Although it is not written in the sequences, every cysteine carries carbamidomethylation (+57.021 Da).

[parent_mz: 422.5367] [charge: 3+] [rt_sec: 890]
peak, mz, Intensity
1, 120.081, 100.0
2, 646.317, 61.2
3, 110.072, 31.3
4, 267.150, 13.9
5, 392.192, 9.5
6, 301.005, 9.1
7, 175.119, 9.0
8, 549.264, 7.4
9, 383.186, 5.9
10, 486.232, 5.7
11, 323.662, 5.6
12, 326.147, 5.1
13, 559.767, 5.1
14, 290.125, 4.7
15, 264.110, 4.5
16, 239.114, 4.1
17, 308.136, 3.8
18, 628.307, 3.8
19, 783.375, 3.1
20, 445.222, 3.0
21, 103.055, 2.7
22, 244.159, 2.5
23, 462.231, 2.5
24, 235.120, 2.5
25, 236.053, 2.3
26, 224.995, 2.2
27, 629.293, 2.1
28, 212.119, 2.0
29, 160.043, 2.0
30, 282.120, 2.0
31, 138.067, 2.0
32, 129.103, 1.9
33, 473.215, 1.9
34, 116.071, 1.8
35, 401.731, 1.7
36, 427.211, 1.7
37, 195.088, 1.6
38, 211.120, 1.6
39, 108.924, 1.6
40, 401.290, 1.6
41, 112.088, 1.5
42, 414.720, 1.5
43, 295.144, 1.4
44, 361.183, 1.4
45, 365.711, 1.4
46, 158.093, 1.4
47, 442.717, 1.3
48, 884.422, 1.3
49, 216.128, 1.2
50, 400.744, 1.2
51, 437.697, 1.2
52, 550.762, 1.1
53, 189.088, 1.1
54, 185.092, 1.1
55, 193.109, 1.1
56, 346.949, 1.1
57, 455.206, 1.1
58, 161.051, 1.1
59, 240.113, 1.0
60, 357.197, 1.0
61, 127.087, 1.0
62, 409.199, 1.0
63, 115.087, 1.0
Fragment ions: 175.12: y1, 361.18: y3, 462.23: y4, 549.26: y5, 646.32: y6, 323.66: y6^2, 783.38: y7, 392.19: y7^2, 884.42: y8, 442.72: y8^2, 486.23: y9^2, 559.77: y10^2, 295.14: b2, 158.09: y1-NH3, 628.31: y6-H2O, 629.29: y6-NH3, 383.19: y7-H2O^2, 550.76: y10-H2O^2, 267.15: a2, 185.09: PS internal, 189.09: ST internal, 211.12: TH-CO internal, 235.12: HP internal, 239.11: TH internal, 308.14: STH-H2O internal, 326.15: STH internal, 473.22: FSTH internal, 110.07: Imm-H, 112.09: Imm-R-NH3, 120.08: Imm-F
Hits:
1. FFSTHPSTGER - very strong
Mods: none
Calculated mass: 1264.5836 Da
Matched intensity: 82%
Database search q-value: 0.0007
From protein: Putative Peptidase M48, Ste24p (Modular protein) (NITINOP_0597, A0A0S4KT78)
Taxon: Candidatus Nitrospira
Precursor neutral mass: 1264.588 Da

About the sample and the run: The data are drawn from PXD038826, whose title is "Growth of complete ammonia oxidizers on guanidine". The sample was obtained from Candidatus Nitrospira inopinata. Protein cleavage by trypsin. Instrument: Q Exactive HF (fragmentation by HCD).